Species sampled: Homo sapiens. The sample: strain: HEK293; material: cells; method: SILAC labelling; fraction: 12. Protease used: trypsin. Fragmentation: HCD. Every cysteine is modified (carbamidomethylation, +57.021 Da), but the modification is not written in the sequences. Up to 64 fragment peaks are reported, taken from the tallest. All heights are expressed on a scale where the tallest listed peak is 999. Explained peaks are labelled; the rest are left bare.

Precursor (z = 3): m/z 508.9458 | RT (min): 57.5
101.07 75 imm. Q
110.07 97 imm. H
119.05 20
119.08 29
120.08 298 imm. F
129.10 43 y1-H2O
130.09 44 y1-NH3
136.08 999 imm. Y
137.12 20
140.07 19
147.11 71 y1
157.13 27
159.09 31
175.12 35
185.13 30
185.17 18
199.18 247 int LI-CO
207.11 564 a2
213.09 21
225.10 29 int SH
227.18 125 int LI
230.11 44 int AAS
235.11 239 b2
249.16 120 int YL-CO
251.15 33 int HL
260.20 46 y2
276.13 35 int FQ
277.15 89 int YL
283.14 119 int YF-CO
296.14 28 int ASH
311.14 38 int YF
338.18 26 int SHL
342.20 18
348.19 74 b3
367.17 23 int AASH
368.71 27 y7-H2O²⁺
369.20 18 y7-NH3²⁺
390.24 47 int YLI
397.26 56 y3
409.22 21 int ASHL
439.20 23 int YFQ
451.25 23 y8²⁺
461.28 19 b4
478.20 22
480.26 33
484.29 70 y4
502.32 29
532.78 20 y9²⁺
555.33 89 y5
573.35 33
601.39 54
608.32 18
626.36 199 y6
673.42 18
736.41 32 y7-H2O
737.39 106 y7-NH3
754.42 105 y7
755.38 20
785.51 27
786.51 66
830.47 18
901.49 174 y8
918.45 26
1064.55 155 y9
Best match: AYLIYFQAASHLK (confidence 99%)
Molecular formula: C74H109N17O18
Precursor mass error: +1.3 ppm
Intensity explained: 88%
Backbone bonds with an ion: 11 of 12
Protein match: Receptor-type tyrosine-protein phosphatase U (PTPRU, Q92729)
Species: Homo sapiens
Measured neutral mass: 1523.816 Da